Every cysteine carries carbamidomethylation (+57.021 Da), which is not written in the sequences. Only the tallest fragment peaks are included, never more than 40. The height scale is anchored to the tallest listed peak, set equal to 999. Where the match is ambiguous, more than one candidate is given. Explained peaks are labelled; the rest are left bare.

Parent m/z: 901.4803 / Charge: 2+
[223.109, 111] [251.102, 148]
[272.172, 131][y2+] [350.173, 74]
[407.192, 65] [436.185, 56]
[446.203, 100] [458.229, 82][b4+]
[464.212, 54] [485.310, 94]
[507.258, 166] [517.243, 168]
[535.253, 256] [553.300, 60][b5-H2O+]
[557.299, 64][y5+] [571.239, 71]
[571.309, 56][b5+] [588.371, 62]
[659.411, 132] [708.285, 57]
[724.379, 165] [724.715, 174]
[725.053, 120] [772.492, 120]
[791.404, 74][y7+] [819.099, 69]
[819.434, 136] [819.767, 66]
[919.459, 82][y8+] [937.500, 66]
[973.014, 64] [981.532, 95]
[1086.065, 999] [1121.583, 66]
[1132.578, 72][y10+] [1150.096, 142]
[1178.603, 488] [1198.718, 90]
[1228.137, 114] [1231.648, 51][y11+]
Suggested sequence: INETIVNVQSFVADPR (fairly confident, 90%)
PTMs: none
Formula: C79H128N22O26
Theoretical neutral mass: 1800.9370 Da
Precursor error: +5.0 ppm
Matched intensity: 13%
Cleavages seen: 7 of 15
Observed mass: 1800.946 Da

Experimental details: Taxonomy: Adineta vaga. Experimental condition: material: whole animal soluble protein extract. The protease used was trypsin. The mass spectrometer was timsTOF Pro.